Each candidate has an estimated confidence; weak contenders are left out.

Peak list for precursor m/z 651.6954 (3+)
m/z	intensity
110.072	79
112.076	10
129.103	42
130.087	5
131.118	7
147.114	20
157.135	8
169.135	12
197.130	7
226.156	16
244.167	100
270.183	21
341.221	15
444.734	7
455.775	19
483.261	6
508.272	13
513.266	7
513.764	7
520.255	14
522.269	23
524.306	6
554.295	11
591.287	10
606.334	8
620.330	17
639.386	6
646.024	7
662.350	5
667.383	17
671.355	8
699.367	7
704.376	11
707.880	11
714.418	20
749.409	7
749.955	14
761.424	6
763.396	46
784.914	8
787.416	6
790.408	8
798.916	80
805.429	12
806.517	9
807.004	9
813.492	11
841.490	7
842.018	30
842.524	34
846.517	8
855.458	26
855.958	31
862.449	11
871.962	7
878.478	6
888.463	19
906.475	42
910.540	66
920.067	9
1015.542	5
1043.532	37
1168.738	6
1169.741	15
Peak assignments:
m/z 147.11: y1 +K
m/z 244.17: y2 +P
m/z 714.42: y7
m/z 813.49: y8 +V
m/z 910.54: y9 +P
m/z 455.78: y9++
m/z 524.31: y10++ +H
m/z 520.26: b4
m/z 591.29: b5 +A
m/z 704.38: b6 +L
m/z 805.43: b7 +T
m/z 906.48: b8 +T
m/z 1043.53: b9 +H
m/z 522.27: b9++
m/z 620.33: b11++ +PV
m/z 699.37: b13++ +TG
m/z 763.40: b14++ +Q
m/z 798.92: b15++ +A
m/z 855.46: b16++ +L
m/z 129.10: y1-H2O
m/z 130.09: y1-NH3
m/z 226.16: y2-H2O
m/z 787.42: b7-H2O
m/z 888.46: b8-H2O
m/z 444.73: b8-H2O++
m/z 513.27: b9-H2O++
m/z 513.76: b9-NH3++
m/z 662.35: b12-NH3++
m/z 790.41: b15-NH3++
m/z 878.48: a8
m/z 1015.54: a9
m/z 646.02: prec-NH3+++
m/z 169.14: internal PV-CO
m/z 197.13: internal PV
m/z 483.26: internal PVTGQ
m/z 554.30: internal PVTGQA
m/z 110.07: immonium H
m/z 855.96: b16++ iso1
Candidate: RFTN[+0.9840]ALTTHPVTGQALPK
Assignment confidence: probable
Modified residues: deamidation on N4 | Calculated monoisotopic mass: 1952.0480 Da | Mass error: +8.4 ppm | Explained intensity: 74% | Backbone bonds with an ion: 13 of 17 | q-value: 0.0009 | Source protein: Aldehyde ferredoxin oxidoreductase (C3Y92_00790, A0A4V0YQC8) | Order taken from the database: R1-N4, T12-G13

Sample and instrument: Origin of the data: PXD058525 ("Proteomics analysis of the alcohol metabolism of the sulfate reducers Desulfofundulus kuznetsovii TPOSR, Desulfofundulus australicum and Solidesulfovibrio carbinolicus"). Sample details: material: cells; genotype: wild type; treatment: electron donor: methanol; dose: 20 mM; medium: sulfate basal medium with cobalt and vitamin B12; time: mid-exponential phase. Protein digestion was performed with trypsin. Precursors were fragmented using HCD; instrument: Orbitrap Exploris 480.